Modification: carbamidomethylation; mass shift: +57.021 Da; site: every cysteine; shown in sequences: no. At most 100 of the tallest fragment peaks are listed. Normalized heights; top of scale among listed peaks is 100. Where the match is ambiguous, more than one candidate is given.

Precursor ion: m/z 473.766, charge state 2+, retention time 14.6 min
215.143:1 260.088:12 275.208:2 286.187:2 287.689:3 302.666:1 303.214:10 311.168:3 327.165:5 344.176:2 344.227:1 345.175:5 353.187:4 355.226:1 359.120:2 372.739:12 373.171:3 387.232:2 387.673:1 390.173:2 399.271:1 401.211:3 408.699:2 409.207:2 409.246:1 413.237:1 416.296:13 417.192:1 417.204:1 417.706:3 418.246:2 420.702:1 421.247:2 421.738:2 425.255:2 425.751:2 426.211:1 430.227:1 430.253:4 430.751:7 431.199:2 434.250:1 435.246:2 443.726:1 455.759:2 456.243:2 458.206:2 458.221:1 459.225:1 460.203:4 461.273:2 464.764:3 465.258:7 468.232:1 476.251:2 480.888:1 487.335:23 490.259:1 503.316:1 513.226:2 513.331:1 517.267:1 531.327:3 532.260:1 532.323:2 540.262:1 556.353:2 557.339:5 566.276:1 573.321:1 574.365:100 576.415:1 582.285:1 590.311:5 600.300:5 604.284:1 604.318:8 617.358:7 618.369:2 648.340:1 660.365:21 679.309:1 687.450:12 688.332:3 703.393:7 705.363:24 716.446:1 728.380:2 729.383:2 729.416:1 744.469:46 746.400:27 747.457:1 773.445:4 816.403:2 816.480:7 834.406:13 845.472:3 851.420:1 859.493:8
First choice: SDGLSAIKR - 99%
Molecular formula: C39H71N13O14; Intensity explained: 54%; Order not fixed by the main ion series: K8-R9
Labelled peaks:
| m/z | ion |
|---|---|
| 260.088 | b3 |
| 286.187 | y2-NH3 |
| 287.689 | y5(2+) |
| 303.214 | y2 |
| 344.227 | y6(2+) |
| 345.175 | a4 |
| 372.739 | y7(2+) |
| 373.171 | b4 |
| 399.271 | y3-NH3 |
| 416.296 | y3 |
| 421.247 | y8-H2O(2+) |
| 421.738 | y8-NH3(2+) |
| 430.253 | y8(2+) |
| 460.203 | b5 |
| 464.764 | precursor-H2O(2+) |
| 465.258 | precursor-NH3(2+) |
| 487.335 | y4 |
| 513.226 | b6-H2O |
| 556.353 | y5-H2O |
| 557.339 | y5-NH3 |
| 574.365 | y5 |
| 687.450 | y6 |
| 744.469 | y7 |
| 859.493 | y8 |
Probably co-isolated: MILEGEKK (2+), giving y2 275.208, y4 461.273, y5 590.311, y6 703.393, y7 816.480

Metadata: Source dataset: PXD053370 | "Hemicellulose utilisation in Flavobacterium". The sample material stems from Flavobacterium sp. F52. Sample conditions: material: whole cells; medium: minimal A medium with glucose. The peptides result from digestion with trypsin. Instrument = Orbitrap Fusion.